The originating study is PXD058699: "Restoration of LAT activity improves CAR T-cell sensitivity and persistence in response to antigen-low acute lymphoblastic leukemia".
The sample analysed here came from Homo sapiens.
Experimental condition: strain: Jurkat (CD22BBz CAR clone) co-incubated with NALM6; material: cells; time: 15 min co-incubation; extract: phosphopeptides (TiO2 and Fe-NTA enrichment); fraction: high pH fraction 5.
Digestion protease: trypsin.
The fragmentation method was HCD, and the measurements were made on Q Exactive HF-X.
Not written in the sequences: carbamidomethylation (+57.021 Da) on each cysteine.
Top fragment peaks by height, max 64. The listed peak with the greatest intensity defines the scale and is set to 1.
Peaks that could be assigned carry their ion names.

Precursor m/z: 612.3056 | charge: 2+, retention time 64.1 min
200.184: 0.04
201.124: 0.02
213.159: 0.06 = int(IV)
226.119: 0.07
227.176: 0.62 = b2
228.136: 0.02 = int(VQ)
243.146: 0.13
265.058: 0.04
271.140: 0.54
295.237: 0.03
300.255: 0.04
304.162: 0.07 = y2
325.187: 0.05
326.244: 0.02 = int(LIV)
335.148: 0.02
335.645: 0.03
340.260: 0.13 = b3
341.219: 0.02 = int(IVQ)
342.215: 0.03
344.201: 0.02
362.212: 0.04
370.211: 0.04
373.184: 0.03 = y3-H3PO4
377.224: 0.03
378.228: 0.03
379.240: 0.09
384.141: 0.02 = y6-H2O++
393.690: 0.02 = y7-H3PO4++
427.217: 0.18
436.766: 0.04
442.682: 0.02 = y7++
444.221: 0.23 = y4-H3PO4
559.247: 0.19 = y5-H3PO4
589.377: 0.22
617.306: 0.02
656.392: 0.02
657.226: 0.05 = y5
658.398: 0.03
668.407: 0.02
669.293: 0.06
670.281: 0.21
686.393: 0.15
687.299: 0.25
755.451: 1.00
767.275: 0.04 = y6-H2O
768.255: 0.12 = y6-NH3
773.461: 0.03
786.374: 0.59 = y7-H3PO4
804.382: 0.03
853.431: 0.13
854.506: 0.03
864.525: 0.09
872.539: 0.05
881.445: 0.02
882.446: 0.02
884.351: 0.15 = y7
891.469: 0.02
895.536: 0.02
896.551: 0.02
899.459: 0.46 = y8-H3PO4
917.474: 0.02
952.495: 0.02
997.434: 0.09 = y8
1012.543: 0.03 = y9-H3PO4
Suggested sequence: LLIVQDAS[Phospho]ER (prob. 99%)
Modified residues: phosphorylation on S8
Precursor mass error: +0.6 ppm
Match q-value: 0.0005
Protein: STARD3 N-terminal-like protein (STARD3NL, O95772)
Protein positions: 186-195
Taxon: Homo sapiens
Residues the ladder does not order: V4-Q5, D6-S8, E9-R10